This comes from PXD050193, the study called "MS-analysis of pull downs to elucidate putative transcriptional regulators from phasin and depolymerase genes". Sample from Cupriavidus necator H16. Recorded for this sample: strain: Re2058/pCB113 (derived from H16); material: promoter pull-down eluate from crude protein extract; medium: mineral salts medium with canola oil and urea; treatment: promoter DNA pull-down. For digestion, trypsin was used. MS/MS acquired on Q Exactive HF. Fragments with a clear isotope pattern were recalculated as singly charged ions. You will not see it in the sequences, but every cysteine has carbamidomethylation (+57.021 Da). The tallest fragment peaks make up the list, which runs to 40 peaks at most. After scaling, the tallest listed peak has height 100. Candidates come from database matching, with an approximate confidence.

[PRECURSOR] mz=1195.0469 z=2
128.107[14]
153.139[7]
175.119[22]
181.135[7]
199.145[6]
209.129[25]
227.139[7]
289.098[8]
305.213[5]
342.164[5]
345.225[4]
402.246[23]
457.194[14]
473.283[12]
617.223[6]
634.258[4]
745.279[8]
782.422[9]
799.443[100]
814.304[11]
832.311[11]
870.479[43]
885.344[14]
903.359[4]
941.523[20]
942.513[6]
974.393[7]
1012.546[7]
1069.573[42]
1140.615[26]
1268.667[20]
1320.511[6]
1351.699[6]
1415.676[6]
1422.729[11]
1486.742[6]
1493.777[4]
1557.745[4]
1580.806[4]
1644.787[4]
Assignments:
m/z 799.443: y8
m/z 870.479: y9
m/z 1069.573: y12
m/z 1140.615: y13
m/z 209.129: b2-H2O
m/z 402.246: y4
m/z 175.119: y1
m/z 1268.667: y14
m/z 941.523: y10
m/z 128.107: a1
m/z 457.194: b4
m/z 885.344: b8-H2O
m/z 473.283: y5
m/z 832.311: b7
m/z 814.304: b7-H2O
m/z 782.422: y8-NH3
m/z 745.279: b6
m/z 289.098: int(CQ)
m/z 1012.546: y11
m/z 227.139: b2
m/z 974.393: b9
m/z 1320.511: b12
m/z 617.223: b5
m/z 1351.699: y15-CH4SO
m/z 199.145: a2
m/z 1486.742: y16
m/z 342.164: b3
m/z 345.225: y3
m/z 903.359: b8
m/z 1580.806: y18-CH4SO
m/z 1493.777: y17-CH4SO
Potential peptides: {"[+42.0106]-LADDCQSAAM[+15.9949]QAGAAAPTQAGGLR": "good"}
Explained intensity: 90%; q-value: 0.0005; Protein's organism: Cupriavidus necator; Neutral mass: 2388.079 Da